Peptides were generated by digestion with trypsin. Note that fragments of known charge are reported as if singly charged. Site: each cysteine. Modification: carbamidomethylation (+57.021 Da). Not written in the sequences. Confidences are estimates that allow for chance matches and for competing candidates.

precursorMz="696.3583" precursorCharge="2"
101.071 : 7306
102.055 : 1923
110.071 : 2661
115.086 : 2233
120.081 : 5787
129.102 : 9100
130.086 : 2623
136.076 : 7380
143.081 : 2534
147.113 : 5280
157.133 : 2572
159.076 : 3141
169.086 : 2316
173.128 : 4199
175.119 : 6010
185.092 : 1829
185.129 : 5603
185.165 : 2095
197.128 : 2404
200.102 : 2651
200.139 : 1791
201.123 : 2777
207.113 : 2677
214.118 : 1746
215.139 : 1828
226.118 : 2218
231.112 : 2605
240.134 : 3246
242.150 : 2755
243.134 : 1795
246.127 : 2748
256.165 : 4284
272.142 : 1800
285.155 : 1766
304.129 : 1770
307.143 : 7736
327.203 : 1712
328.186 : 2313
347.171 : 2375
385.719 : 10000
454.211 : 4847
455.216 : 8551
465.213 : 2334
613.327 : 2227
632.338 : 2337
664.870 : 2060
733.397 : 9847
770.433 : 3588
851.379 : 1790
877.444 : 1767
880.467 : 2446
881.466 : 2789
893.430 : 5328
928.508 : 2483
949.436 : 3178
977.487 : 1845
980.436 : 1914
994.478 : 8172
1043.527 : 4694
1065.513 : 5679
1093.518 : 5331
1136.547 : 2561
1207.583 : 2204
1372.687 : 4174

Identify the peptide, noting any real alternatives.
{"IAAAATCPFNSIR": "99%"}

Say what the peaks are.
120.081 is immonium F | 157.133 is a2 | 175.119 is y1 | 185.129 is b2 | 214.118 is int AAA | 256.165 is b3 | 285.155 is int AAAA | 327.203 is b4 | 733.397 is y6 | 893.430 is y7 | 994.478 is y8 | 1065.513 is y9 | 1136.547 is y10 | 1207.583 is y11

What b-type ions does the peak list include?
b2, b3 and b4.

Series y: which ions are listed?
y1, y6, y7, y8, y9, y10 and y11.